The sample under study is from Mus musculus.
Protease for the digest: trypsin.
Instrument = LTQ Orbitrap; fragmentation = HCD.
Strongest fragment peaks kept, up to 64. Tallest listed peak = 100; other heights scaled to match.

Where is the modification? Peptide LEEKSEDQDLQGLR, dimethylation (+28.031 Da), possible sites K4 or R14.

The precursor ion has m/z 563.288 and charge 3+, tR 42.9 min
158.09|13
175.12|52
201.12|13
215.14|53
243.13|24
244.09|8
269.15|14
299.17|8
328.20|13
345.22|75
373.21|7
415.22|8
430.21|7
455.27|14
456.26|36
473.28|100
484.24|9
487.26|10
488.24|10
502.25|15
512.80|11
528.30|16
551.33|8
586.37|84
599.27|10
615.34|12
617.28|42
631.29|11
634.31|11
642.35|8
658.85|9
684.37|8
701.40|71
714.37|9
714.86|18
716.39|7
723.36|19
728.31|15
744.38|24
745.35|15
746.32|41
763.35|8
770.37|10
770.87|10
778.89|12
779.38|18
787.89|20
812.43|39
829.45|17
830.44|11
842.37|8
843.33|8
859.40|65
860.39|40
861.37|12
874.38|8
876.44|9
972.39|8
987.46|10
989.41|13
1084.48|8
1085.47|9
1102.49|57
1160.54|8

Localization to K4 is in line with y3 at 345.22, y4 at 473.28 and y5 at 586.37; localization to R14 is not. The peptide is LEEK[+28.0313]SEDQDLQGLR; the site is K4.

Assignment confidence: 0.90
Labelled peaks:
| m/z | ion |
|---|---|
| 158.09 | y1-NH3 |
| 175.12 | y1 |
| 215.14 | a2 |
| 243.13 | b2 |
| 244.09 | internal DQ |
| 299.17 | internal LQG |
| 328.20 | y3-NH3 |
| 345.22 | y3 |
| 373.21 | internal EK[+28.0313]S |
| 415.22 | internal EEK[+28.0313] |
| 430.21 | b7^2 |
| 455.27 | y4-H2O |
| 456.26 | y4-NH3 |
| 473.28 | y4 |
| 488.24 | internal K[+28.0313]SED |
| 502.25 | internal EEK[+28.0313]S |
| 528.30 | b4 |
| 586.37 | y5 |
| 615.34 | b5 |
| 658.85 | y11^2 |
| 684.37 | y6-NH3 |
| 701.40 | y6 |
| 714.86 | y12-NH3^2 |
| 716.39 | a6 |
| 723.36 | y12^2 |
| 744.38 | b6 |
| 778.89 | y13-H2O^2 |
| 779.38 | y13-NH3^2 |
| 787.89 | y13^2 |
| 812.43 | y7-NH3 |
| 829.45 | y7 |
| 859.40 | b7 |
| 987.46 | b8 |
| 1084.48 | b9-H2O |
| 1085.47 | b9-NH3 |
| 1102.49 | b9 |